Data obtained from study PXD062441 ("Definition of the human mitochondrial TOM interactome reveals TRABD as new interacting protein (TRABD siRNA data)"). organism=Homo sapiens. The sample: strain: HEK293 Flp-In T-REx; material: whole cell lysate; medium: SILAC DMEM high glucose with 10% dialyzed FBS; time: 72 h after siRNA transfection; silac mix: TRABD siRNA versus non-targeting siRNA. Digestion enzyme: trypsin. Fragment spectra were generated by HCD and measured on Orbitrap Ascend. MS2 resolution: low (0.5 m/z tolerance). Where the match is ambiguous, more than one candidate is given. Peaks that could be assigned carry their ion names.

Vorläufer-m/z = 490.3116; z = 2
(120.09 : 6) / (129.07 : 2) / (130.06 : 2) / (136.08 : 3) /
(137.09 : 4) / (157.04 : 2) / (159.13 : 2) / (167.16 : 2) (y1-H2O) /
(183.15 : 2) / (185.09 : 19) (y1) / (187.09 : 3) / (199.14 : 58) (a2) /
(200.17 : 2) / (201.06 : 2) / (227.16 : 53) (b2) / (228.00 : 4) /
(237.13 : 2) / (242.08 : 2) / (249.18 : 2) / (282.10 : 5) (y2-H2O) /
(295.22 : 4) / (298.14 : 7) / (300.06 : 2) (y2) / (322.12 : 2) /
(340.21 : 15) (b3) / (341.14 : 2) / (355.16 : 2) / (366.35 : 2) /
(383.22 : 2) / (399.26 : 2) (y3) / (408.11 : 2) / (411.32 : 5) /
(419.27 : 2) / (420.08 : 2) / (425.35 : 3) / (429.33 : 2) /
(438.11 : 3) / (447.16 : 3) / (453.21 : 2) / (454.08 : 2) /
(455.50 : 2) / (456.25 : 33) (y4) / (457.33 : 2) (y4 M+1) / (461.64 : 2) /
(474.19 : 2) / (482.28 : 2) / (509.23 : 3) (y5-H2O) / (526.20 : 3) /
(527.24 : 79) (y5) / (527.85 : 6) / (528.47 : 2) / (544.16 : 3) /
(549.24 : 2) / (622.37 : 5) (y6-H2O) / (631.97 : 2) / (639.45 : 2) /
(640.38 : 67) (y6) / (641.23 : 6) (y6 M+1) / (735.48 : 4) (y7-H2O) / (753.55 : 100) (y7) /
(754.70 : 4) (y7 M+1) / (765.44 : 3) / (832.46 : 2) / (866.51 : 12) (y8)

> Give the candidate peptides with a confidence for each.
LLLLAGVDR(+10)
Chance of being right: 99%

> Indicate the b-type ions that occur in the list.
b2 and b3.

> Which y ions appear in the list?
y1, y2, y3, y4, y5, y6, y7 and y8.

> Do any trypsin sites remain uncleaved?
No missed cleavages.